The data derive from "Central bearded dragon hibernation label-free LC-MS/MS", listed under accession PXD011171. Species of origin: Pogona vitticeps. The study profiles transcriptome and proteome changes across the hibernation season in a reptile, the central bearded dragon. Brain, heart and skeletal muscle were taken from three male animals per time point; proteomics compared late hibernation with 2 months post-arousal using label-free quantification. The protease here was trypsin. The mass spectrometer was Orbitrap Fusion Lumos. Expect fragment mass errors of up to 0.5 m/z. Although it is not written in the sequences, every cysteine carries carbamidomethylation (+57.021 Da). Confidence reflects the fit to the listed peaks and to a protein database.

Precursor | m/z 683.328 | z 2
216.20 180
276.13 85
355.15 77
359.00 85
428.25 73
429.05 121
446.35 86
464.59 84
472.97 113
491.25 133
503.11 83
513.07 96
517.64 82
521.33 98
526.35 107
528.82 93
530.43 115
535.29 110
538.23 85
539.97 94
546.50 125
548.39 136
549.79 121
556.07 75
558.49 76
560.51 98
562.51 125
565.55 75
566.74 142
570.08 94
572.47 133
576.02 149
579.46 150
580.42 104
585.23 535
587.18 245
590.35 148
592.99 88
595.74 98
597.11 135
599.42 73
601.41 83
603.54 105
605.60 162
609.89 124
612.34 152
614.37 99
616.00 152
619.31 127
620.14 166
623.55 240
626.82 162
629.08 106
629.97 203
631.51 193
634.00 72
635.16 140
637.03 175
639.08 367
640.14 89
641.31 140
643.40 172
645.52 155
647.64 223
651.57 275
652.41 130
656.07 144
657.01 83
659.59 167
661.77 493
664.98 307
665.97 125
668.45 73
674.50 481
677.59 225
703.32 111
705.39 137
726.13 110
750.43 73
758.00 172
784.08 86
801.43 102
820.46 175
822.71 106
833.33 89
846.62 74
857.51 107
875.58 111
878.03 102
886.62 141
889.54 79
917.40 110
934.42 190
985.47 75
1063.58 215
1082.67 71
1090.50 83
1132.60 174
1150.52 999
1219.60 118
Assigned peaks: y2 +EK at 276.13 | y4 +NT at 491.25 | y6 +TI at 705.39 | y7 +D at 820.46 | y8 +N at 934.42 | y9 +E at 1063.58 | y10 +S at 1150.52 | y10++ at 576.02 | b2 +SK at 216.20 | b10 at 1090.50 | b11 +E at 1219.60 | y10-H2O at 1132.60 | precursor-H2O++ at 674.50
Top candidate: SKSENDTINTEK [99%]
Molecular formula: C54H92N16O25
Matched intensity: 21%
Taxon: Pogona vitticeps
Observed mass: 1364.641 Da
Order not fixed by the main ion series: S1-K2, T7-I8, N9-T10